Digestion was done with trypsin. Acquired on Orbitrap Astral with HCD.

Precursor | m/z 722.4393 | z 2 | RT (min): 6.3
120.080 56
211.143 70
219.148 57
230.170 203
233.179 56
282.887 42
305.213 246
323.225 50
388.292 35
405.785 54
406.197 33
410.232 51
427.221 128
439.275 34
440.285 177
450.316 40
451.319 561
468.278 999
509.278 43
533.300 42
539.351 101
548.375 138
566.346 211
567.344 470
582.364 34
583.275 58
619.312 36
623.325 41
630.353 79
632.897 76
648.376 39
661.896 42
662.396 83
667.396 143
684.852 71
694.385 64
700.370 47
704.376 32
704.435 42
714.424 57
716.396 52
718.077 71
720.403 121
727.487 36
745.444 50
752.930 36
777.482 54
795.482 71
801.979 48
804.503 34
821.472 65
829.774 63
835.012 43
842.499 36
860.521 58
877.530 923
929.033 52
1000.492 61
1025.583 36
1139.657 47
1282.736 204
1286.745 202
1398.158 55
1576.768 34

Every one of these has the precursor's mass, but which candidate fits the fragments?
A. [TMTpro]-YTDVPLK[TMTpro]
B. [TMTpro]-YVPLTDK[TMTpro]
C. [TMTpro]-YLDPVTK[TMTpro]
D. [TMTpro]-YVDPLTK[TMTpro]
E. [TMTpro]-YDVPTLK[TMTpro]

[TMTpro]-YVPLTDK[TMTpro], candidate B.

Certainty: 95%
Fragment matches: b1 at 468.278, y5 at 877.530, y1 at 451.319, b2 at 567.344, intact tag at 305.213, y2 at 566.346, a1 at 440.285, y3 at 667.396, PLTD internal at 427.221, a2 at 539.351, PL internal at 211.143, b5-H2O at 860.521, b4 at 777.482